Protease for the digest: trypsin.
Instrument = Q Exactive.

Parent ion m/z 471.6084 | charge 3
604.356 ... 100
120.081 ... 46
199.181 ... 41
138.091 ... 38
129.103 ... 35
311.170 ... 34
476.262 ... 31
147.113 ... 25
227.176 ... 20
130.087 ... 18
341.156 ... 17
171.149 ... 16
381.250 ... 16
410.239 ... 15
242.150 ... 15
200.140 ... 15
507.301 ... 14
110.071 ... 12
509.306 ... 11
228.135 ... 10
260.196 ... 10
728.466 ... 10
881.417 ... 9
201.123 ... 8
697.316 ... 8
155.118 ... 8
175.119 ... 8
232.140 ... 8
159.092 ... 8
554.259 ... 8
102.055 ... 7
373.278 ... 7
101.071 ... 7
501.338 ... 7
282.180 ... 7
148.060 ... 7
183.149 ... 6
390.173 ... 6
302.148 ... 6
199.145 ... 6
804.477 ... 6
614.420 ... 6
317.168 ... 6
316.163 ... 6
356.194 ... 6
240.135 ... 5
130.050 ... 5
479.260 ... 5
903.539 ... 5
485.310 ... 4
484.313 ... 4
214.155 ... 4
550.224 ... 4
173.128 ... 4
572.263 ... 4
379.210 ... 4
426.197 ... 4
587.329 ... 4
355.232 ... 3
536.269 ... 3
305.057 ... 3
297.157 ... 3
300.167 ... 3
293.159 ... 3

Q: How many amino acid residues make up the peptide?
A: 12 residues long.

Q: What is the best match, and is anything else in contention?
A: QKADELNLQILK - confident, 99%

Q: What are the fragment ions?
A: a1 (101.07); immonium E (102.06); b2-H2O^2+ (120.08); y1-H2O (129.10); y1-NH3 (130.09); y1 (147.11); b2-NH3 (240.14); y2 (260.20); b3-NH3 (311.17); int(LQI) (355.23); int(NLQ) (356.19); y3 (373.28); b4-NH3 (426.20); y4-NH3 (484.31); y4 (501.34); b5-H2O (554.26); b5 (572.26); y5 (614.42); y6 (728.47)

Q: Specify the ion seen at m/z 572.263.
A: m/z 572.263 is labelled b5, which refers to the first 5 residues (QKADE), charge 1+.